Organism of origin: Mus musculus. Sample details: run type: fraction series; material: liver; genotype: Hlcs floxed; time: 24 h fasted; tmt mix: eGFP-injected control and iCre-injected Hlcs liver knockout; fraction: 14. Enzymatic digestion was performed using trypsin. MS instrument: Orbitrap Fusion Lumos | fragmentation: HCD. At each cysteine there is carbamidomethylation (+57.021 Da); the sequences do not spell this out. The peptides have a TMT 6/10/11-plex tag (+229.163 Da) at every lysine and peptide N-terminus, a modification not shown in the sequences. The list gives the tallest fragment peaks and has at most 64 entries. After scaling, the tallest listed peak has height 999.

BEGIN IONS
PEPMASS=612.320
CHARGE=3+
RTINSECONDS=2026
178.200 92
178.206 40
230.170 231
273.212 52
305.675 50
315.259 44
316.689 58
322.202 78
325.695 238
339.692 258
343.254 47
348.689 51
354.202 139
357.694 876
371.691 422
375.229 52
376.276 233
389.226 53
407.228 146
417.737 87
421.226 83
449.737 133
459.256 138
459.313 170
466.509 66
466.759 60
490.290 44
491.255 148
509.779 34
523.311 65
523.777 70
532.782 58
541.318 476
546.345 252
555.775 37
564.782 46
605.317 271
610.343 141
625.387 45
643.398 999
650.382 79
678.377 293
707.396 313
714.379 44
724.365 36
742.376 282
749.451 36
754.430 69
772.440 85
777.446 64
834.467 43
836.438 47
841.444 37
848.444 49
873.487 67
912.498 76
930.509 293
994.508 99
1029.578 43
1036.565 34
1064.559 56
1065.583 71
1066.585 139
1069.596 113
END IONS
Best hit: LM[+15.9949]DHVGTEPSM[+15.9949]K 99%
Formula: C72[13C]8H133N17[15N]2O25S2
Calculated monoisotopic mass: 1833.9371 Da
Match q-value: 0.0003
Protein's organism: Mus musculus
Measured neutral mass: 1833.938 Da
Residues whose order the peaks leave open: none
Assigned peaks: 376.276 [y1] | 523.311 [y2] | 610.343 [y3] | 305.675 [y3++] | 707.396 [y4] | 354.202 [y4++] | 836.438 [y5] | 994.508 [y7] | 343.254 [b1] | 490.290 [b2] | 605.317 [b3] | 742.376 [b4] | 371.691 [b4++] | 841.444 [b5] | 421.226 [b5++] | 449.737 [b6++] | 564.782 [b8++] | 459.313 [y2-CH4SO] | 546.345 [y3-CH4SO] | 643.398 [y4-CH4SO] | 322.202 [y4-CH4SO++] | 772.440 [y5-CH4SO] | 873.487 [y6-CH4SO] | 930.509 [y7-CH4SO] | 1029.578 [y8-CH4SO] | 541.318 [b3-CH4SO] | 678.377 [b4-CH4SO] | 724.365 [b4-H2O] | 777.446 [b5-CH4SO] | 834.467 [b6-CH4SO] | 491.255 [b7-H2O++] | 1064.559 [b8-CH4SO] | 555.775 [b8-H2O++] | 315.259 [a1] | 714.379 [a4] | 230.170 [cleaved tag]